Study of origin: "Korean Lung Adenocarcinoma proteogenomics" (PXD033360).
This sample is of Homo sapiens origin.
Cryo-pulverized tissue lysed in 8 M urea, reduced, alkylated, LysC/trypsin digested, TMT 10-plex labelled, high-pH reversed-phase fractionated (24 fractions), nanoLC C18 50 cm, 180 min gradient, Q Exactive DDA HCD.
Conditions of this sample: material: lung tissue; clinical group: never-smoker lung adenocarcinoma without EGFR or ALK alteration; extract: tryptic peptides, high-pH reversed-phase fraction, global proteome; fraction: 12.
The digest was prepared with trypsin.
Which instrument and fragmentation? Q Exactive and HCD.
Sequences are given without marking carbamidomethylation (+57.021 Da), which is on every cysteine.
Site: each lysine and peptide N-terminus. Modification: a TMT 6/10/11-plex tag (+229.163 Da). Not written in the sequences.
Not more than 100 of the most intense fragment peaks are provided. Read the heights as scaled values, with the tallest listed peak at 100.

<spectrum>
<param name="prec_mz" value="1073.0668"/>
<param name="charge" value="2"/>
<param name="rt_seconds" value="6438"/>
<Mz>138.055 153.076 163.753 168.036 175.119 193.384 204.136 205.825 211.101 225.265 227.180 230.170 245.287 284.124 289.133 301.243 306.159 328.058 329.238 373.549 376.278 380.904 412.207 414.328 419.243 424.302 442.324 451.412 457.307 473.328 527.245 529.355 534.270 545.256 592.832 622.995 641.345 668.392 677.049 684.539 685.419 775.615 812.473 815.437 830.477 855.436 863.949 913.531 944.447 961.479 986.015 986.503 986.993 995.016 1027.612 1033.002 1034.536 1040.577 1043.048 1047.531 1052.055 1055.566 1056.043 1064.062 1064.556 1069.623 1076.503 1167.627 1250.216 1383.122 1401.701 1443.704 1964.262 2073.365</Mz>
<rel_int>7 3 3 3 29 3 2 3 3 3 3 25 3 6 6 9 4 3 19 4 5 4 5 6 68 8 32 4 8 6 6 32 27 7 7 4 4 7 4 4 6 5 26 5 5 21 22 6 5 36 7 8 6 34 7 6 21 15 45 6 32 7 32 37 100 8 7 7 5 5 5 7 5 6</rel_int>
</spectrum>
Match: ARVEVERDNLAEDIMR, 99%
Mods: only the fixed ones | Calculated monoisotopic mass: 2144.1211 Da | Explained intensity: 47% | Backbone bonds with an ion: 9 of 15 | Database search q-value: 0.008 | Organism: Homo sapiens | Measured neutral mass: 2144.119 Da
Labelled peaks: 175.119 [y1], 230.170 [tag ion], 289.133 [y2-NH3], 306.159 [y2], 419.243 [y3], 457.307 [b2], 534.270 [y4], 592.832 [b8++], 641.345 [b9-NH3++], 668.392 [b4-NH3], 685.419 [b4], 855.436 [b13-NH3++], 863.949 [b13++], 913.531 [b6], 944.447 [y8-NH3], 961.479 [y8], 986.015 [b15++], 1064.062 [precursor-H2O++], 1064.556 [precursor-NH3++], 1069.623 [b7], 1076.503 [y9], 1167.627 [b8-NH3]